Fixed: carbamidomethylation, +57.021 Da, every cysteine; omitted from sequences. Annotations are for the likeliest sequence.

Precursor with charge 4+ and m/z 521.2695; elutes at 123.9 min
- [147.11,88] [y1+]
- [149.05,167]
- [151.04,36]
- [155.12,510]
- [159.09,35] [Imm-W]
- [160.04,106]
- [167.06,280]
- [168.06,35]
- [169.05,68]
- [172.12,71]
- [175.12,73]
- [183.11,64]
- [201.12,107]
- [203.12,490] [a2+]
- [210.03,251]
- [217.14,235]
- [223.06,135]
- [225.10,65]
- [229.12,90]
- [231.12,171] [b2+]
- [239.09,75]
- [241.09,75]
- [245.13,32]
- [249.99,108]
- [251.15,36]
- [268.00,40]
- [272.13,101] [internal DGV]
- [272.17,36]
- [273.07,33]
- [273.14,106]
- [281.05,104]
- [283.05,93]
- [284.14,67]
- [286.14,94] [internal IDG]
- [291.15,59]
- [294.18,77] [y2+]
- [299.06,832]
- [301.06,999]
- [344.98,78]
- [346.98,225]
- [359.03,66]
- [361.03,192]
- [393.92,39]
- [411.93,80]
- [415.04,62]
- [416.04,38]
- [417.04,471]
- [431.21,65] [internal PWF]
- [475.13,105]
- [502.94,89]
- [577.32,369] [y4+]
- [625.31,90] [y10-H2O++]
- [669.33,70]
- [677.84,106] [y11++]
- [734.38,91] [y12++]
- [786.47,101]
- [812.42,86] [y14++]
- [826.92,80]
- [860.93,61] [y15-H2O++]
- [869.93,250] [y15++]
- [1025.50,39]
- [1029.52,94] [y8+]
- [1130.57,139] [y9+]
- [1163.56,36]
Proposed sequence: VMIDGVISHTSDLHPWFK (prob. 99%)
Modified residues: none | Formula: C96H144N24O26S | Mass error: +4.1 ppm | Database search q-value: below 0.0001 | Residues whose order the peaks leave open: V1-M2, G5-V6, S8-H9, S11-H14, P15-W16

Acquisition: Digested with trypsin. Spectrometer: Q Exactive.